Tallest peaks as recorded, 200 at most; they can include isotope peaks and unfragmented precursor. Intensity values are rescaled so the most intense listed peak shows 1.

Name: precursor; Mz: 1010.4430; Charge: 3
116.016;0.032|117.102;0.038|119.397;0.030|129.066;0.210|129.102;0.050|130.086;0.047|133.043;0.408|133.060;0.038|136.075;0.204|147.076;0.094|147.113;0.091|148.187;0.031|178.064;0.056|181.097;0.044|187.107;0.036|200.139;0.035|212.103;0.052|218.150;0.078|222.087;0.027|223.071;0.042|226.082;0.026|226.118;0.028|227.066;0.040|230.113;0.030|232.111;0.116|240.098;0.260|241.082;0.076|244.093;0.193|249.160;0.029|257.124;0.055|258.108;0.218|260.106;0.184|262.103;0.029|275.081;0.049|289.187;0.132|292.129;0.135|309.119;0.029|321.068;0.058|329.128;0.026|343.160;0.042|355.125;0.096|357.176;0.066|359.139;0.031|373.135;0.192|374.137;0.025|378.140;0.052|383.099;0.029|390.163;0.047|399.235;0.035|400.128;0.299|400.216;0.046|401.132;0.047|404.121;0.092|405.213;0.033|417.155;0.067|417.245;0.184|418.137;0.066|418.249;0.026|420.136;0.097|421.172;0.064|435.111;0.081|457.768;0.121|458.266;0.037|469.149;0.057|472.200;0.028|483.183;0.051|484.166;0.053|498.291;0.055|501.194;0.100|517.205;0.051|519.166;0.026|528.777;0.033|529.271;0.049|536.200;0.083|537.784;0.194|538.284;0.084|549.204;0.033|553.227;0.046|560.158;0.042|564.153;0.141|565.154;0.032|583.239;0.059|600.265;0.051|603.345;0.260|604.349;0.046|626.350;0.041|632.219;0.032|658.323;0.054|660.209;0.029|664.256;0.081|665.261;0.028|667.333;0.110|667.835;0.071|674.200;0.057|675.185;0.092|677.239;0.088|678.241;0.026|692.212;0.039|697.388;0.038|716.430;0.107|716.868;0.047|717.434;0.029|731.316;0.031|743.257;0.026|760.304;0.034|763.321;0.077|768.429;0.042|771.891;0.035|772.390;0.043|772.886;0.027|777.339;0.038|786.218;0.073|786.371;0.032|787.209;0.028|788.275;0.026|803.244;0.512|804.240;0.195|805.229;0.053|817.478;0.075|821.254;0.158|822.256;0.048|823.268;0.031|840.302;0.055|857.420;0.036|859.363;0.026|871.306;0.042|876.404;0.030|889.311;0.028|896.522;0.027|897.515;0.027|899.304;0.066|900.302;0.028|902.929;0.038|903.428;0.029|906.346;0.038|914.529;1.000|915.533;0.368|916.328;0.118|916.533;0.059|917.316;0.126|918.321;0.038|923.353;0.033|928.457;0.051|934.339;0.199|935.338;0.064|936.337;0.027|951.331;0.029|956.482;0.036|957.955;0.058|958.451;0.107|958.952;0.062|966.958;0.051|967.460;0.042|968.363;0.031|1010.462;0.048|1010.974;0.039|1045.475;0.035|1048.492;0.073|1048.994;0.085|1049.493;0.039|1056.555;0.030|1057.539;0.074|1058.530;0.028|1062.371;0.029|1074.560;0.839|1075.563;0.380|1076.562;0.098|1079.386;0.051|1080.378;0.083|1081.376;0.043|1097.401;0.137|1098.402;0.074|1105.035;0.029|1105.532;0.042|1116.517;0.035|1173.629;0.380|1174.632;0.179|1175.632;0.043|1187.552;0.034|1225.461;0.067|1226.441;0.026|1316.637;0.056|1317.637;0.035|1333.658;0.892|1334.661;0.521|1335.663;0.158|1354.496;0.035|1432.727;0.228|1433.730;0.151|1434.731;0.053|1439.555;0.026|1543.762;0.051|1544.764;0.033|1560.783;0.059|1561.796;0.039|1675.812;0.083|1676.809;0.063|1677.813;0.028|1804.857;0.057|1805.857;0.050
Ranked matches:
#1 EQC[Carbamidomethyl]C[Carbamidomethyl]NELYQEDQVC[Carbamidomethyl]VC[Carbamidomethyl]PTLK[Carboxymethyl]QAAK - 75%
Explained peaks:
y_1 147.113
y_2 218.150
y_3 289.187
y_4 417.245
y_5 603.345
y_6 716.430
y_7 817.478
y_8 914.529
y_8++ 457.768
y_9 1074.560
y_9++ 537.784
y_10 1173.629
y_11 1333.658
y_11++ 667.333
y_12 1432.727
y_12++ 716.868
y_13 1560.783
y_14 1675.812
y_15 1804.857
y_15++ 902.929
y_16++ 966.958
y_17++ 1048.492
y_18++ 1105.035
b_2 258.108
b_3 418.137
b_5 692.212
b_6 821.254
b_7 934.339
b_8 1097.401
b_9 1225.461
b_10 1354.496
y_1-H2O 129.102
y_1-NH3 130.086
y_2-H2O 200.139
y_4-H2O 399.235
y_4-NH3 400.216
y_8-H2O 896.522
y_9-H2O 1056.555
y_9-NH3 1057.539
y_9-H2O++ 528.777
y_9-NH3++ 529.271
y_11-NH3 1316.637
y_11-H2O++ 658.323
y_13-NH3 1543.762
y_13-H2O++ 771.891
y_13-NH3++ 772.390
y_16-H2O++ 957.955
y_16-NH3++ 958.451
b_2-H2O 240.098
b_2-NH3 241.082
b_3-H2O 400.128
b_4-H2O 560.158
b_5-H2O 674.200
b_5-NH3 675.185
b_6-H2O 803.244
b_7-H2O 916.328
b_7-NH3 917.316
b_8-H2O 1079.386
b_8-NH3 1080.378
a_2 230.113
a_7 906.346
int(NE-H2O) 226.082
int(VC[Carbamidomethyl]-CO) 232.111
int(NE) 244.093
int(VC[Carbamidomethyl]) 260.106
int(C[Carbamidomethyl]N) 275.081
int(YQ) 292.129
int(C[Carbamidomethyl]C[Carbamidomethyl]) 321.068
int(DQV) 343.160
int(QED-H2O) 355.125
int(NEL) 357.176
int(C[Carbamidomethyl]PT) 359.139
int(QED) 373.135
int(C[Carbamidomethyl]NE) 404.121
int(LYQ) 405.213
int(C[Carbamidomethyl]VC[Carbamidomethyl]) 420.136
int(YQE) 421.172
int(C[Carbamidomethyl]C[Carbamidomethyl]N) 435.111
int(EDQV) 472.200
int(PTLK[Carboxymethyl]) 498.291
int(QEDQ) 501.194
int(C[Carbamidomethyl]NEL) 517.205
int(YQED) 536.200
int(C[Carbamidomethyl]C[Carbamidomethyl]NE) 564.153
int(PTLK[Carboxymethyl]Q) 626.350
int(PTLK[Carboxymethyl]QA) 697.388
imm C(cam) 133.043
imm Y 136.075
int(QED) M+1 374.137
b_3-H2O M+1 401.132
y_4 M+1 418.249
y_8++ M+1 458.266
y_9++ M+1 538.284
int(C[Carbamidomethyl]C[Carbamidomethyl]NE) M+1 565.154
y_5 M+1 604.349
y_11++ M+1 667.835
y_6 M+1 717.434
y_13-NH3++ M+1 772.886
b_6-H2O M+1 804.240
b_6 M+1 822.256
y_15++ M+1 903.428
y_8 M+1 915.533
y_8 M+2 916.533
b_7-NH3 M+1 918.321
b_7 M+1 935.338
b_7 M+2 936.337
y_16-NH3++ M+1 958.952
y_16++ M+1 967.460
y_17++ M+1 1048.994
y_17++ M+2 1049.493
y_9 M+1 1075.563
y_9 M+2 1076.562
b_8-NH3 M+1 1081.376
b_8 M+1 1098.402
y_18++ M+1 1105.532
y_10 M+1 1174.632
y_10 M+2 1175.632
y_11-NH3 M+1 1317.637
y_11 M+1 1334.661
y_11 M+2 1335.663
y_12 M+1 1433.730
y_12 M+2 1434.731
y_13-NH3 M+1 1544.764
y_13 M+1 1561.796
y_14 M+1 1676.809
y_14 M+2 1677.813
y_15 M+1 1805.857

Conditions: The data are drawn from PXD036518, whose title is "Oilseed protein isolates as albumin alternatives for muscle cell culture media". Experimental condition: organism: Brassica napus; material: rapeseed protein isolate; extract: alkaline extraction, acid precipitation, soluble at pH 7.2, ultrafiltration 3 kDa. Digestion enzyme: trypsin. Instrument = Orbitrap Exploris 480; fragmentation = HCD.